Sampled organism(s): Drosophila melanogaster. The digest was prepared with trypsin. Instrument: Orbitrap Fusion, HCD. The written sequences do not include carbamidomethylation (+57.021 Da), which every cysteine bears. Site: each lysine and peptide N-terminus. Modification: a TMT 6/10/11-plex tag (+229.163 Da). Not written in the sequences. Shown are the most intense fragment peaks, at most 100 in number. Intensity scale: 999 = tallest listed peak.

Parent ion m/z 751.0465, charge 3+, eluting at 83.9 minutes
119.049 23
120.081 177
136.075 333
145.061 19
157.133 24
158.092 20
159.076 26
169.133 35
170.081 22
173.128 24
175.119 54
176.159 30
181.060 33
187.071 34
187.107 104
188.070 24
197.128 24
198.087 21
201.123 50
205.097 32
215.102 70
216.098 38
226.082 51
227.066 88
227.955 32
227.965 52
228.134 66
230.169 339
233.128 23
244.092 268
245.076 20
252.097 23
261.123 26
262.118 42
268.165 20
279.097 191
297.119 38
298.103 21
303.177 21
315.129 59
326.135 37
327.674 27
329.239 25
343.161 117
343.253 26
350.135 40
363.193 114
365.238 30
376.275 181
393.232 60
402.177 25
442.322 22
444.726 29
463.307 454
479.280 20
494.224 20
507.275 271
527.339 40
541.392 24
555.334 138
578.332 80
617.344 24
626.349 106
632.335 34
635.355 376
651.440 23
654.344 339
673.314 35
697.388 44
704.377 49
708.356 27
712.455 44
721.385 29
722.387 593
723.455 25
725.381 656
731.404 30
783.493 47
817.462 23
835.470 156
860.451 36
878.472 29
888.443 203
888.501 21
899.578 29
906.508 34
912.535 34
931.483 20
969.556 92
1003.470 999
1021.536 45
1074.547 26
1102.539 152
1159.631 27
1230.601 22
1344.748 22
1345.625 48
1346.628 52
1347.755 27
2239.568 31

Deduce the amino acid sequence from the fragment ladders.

Charge 3+ and m/z 751.0465 put the neutral mass of the precursor at 2250.118 Da.

y ions, from the C-terminus, starting at water plus a proton (19.018):
y1 376.275: +357.257 = K(+229.16)
y2 463.307: +87.032 = S
y3 578.332: +115.025 = D
y4 635.355: +57.023 = G
y5 722.387: +87.032 = S
y6 835.470: +113.083 = L/I
y7 906.508: +71.038 = A
y8 1021.536: +115.028 = D
Beyond the last y ion, up to the whole peptide (MH+): 1229.59 = an open gap

Starting from a proton (1.007), the b series reads from the N-terminus:
b1 393.232: +392.225 = Y with the terminal +229.16
b2 507.275: +114.043 = N
b3 654.344: +147.069 = F
b4 725.381: +71.037 = A
b5 888.443: +163.062 = Y
b6 1003.470: +115.027 = D
b7 1102.539: +99.069 = V
b8 1230.601: +128.062 = Q
b9 1345.625: +115.024 = D

For the matched peptide, YNFAYDVQDALSGDSK, the calculated mass is 2250.121 Da. These steps cannot tell L from I.

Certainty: near certain
Identified fragments: 1003.47 b6, 725.38 b4, 722.39 y5, 463.31 y2, 635.36 y4, 654.34 b3, 230.17 cleaved tag, 136.08 Imm-Y, 507.28 b2, 244.09 int(QD), 888.44 b5, 279.10 int(YD), 376.28 y1, 120.08 Imm-F, 835.47 y6, 1102.54 b7, 343.16 int(DVQ), 626.35 a3, 187.11 int(DV-CO), 578.33 y3, 215.10 int(DV), 228.13 int(VQ), 393.23 b1, 315.13 int(QDA), 1346.63 b9 isotope, 201.12 int(LS), 704.38 y5-H2O, 1345.63 b9, 1021.54 y8, 697.39 a4, 262.12 int(NF), 350.14 int(AYD), 216.10 int(QD-CO), 860.45 a5, 187.07 int(DA), 906.51 y7, 365.24 a1, 708.36 b4-NH3, 1074.55 a7, 159.08 int(DA-CO), 617.34 y4-H2O, 173.13 int(LS-CO), 817.46 y6-H2O, 1230.60 b8, 888.50 y7-H2O, 479.28 a2, 145.06 int(SG)